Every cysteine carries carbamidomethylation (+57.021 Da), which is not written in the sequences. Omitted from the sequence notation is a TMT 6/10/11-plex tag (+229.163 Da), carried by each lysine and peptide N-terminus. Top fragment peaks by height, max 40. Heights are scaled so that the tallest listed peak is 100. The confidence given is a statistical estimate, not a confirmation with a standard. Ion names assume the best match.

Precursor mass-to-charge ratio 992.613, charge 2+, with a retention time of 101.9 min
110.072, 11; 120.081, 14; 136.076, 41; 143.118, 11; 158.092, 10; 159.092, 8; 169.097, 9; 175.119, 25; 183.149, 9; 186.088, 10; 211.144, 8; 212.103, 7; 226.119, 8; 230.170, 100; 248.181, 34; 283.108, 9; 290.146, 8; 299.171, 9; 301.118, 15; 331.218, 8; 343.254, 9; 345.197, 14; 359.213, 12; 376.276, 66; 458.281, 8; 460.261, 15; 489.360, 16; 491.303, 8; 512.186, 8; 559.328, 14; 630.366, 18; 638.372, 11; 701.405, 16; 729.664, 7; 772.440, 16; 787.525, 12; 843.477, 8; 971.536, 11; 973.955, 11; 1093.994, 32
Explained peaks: 376.28 y1 +K, 489.36 y2 +L, 787.53 y5 +GQI, 359.21 b1 +E, 460.26 b2 +T, 559.33 b3 +V, 630.37 b4 +A, 701.41 b5 +A, 772.44 b6 +A, 843.48 b7 +A, 971.54 b8 +Q, 331.22 a1, 299.17 LGQ internal, 230.17 intact tag
What it could be: {"ETVAAAAQLLGQILK": 0.99}
Modified residues: only the fixed ones | Intensity explained: 48% | Cleavages seen: 11 of 14 | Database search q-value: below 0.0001 | Neutral mass: 1983.211 Da

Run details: Sample: Synechococcus elongatus PCC 7942 = FACHB-805. The sample: strain: PCC 7942. enzyme=trypsin. Instrument: Q Exactive HF.